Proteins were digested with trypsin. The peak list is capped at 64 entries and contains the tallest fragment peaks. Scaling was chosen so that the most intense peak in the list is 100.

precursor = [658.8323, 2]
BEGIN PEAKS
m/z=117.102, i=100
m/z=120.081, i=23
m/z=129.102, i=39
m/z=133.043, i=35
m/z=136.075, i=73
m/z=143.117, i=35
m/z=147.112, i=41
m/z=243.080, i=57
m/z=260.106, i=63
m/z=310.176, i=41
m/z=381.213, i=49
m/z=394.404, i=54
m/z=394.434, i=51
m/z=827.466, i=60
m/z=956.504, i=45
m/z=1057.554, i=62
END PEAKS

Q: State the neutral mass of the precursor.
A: 1315.650 Da, which is the difference m/z − 1.00728 multiplied by 2.

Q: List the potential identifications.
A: VC[+57.0215]TEFSLVAYK (very strong, 99%)

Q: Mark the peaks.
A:
* 147.112 = y1 +K
* 310.176 = y2 +Y
* 381.213 = y3 +A
* 827.466 = y7
* 956.504 = y8 +E
* 1057.554 = y9 +T
* 260.106 = b2 +VC[+57.0215]
* 129.102 = y1-H2O
* 120.081 = immonium F
* 133.043 = immonium C(cam)
* 136.075 = immonium Y

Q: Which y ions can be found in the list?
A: y1, y2, y3, y7, y8 and y9.